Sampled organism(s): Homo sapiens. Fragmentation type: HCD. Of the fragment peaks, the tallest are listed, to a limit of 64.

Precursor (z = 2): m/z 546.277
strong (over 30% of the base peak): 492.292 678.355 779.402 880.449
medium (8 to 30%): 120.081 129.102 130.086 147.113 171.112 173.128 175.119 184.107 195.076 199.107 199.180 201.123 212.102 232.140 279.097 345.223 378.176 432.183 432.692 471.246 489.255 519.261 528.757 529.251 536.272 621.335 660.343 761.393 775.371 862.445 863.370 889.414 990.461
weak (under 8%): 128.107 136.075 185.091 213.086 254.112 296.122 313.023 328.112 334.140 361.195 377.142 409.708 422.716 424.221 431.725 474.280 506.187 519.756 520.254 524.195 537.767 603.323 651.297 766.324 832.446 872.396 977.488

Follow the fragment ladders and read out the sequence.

Precursor m/z 546.277 at 2+ works out to 1090.539 Da neutral mass.

y ladder, read from the C-terminal end, beginning with water plus a proton (19.018):
y1 175.119: +156.101 = R
y2 232.140: +57.021 = G
y3 345.223: +113.083 = L/I
y4 492.292: +147.069 = F
y5 621.335: +129.043 = E
y6 678.355: +57.020 = G
y7 779.402: +101.047 = T
y8 880.449: +101.047 = T
Mass difference, last y ion to MH+: 211.10 = tentatively N + P, order unknown

From these steps alone: <gap 211.10>TTGEFLGR. Leu and Ile weigh the same, so both are written L.

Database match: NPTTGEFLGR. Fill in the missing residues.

Gap 211.10 -> NP (211.096)
The peptide's calculated mass is 1090.541 Da.

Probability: 99%
Labelled peaks: imm(F) at 120.081, internal-LG at 171.112, y1 at 175.119, a2 at 184.107, b2-17 at 195.076, internal-PT at 199.107, b2 at 212.102, y2 at 232.140, b3-17 at 296.122, internal-GEF at 334.140, y3 at 345.223, y8-18^2 at 431.725, y4-18 at 474.280, y9^2 at 489.255, y4 at 492.292, precursor-17^2 at 537.767, y5-18 at 603.323, y5 at 621.335, y6-18 at 660.343, y6 at 678.355, y7-18 at 761.393, y7 at 779.402, y8-18 at 862.445, y8 at 880.449